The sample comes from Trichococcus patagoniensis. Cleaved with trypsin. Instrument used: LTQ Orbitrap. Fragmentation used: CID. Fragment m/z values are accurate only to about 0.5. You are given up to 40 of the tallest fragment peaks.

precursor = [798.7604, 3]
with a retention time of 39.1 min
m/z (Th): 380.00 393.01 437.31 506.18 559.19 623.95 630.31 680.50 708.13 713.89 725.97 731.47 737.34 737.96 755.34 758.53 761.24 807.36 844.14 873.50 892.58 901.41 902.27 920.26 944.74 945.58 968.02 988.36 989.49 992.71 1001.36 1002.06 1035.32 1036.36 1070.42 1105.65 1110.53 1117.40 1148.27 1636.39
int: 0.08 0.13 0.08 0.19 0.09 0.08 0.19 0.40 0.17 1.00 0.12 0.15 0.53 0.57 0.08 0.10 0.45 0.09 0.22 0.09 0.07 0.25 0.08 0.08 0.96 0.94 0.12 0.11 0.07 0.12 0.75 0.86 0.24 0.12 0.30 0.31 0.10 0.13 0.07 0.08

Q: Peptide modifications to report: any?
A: No, nothing to report.

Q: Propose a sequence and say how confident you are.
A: IAAHLSDVLDLEEDDKTQLLR, probability 0.99

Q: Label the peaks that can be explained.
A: 758.53 (y6) | 380.00 (y6(2+)) | 873.50 (y7) | 437.31 (y7(2+)) | 988.36 (y8) | 1117.40 (y9) | 559.19 (y9(2+)) | 623.95 (y10(2+)) | 680.50 (y11(2+)) | 737.96 (y12(2+)) | 844.14 (y14(2+)) | 901.41 (y15(2+)) | 944.74 (y16(2+)) | 1001.36 (y17(2+)) | 1070.42 (y18(2+)) | 713.89 (y18(3+)) | 1105.65 (y19(2+)) | 737.34 (y19(3+)) | 393.01 (b4) | 506.18 (b5) | 708.13 (b7) | 807.36 (b8) | 920.26 (b9) | 1035.32 (b10) | 1148.27 (b11) | 1636.39 (b15) | 1110.53 (b20(2+)) | 761.24 (b14(2+) or y20(3+)) | 992.71 (y17-H2O(2+) or y17-NH3(2+)) | 989.49 (y8+i) | 1036.36 (b10+i)

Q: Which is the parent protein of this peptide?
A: Glycine--tRNA ligase beta subunit (glyS, A0A2T5IKB5), residues 367 to 387.

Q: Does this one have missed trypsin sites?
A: After K16; 1 in total.

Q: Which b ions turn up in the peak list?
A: b4, b5, b7, b8, b9, b10, b11, b15 and b20.

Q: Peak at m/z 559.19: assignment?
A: m/z 559.19 is y9(2+): the last 9 residues (EDDKTQLLR), charge 2+.